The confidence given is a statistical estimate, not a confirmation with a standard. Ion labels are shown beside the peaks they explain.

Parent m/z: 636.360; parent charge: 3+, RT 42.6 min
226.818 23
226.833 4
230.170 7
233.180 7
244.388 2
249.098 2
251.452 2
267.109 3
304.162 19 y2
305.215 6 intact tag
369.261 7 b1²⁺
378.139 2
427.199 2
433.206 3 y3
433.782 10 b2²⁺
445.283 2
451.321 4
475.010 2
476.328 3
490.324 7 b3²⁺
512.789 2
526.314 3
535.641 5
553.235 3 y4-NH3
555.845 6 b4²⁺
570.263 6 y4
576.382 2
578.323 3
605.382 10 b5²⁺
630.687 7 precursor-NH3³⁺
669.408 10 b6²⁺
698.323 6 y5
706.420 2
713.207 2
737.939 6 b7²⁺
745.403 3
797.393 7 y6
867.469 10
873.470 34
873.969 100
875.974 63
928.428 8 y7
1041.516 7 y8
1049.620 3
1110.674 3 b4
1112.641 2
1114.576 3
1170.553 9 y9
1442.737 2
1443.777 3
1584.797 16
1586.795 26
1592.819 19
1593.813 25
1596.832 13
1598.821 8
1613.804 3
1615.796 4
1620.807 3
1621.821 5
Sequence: (+304.21)-K(+304.21)ELMVQHEER
Match confidence: 99%
Chemical formula: C70[13C]14H141N19[15N]4O24S | Theoretical neutral mass: 1906.0592 Da | Backbone bonds with an ion: 8 of 9 | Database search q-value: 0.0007 | Order not shown by the fragments: E9-R10

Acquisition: Digestion enzyme: trypsin. Measured on Orbitrap Fusion Lumos.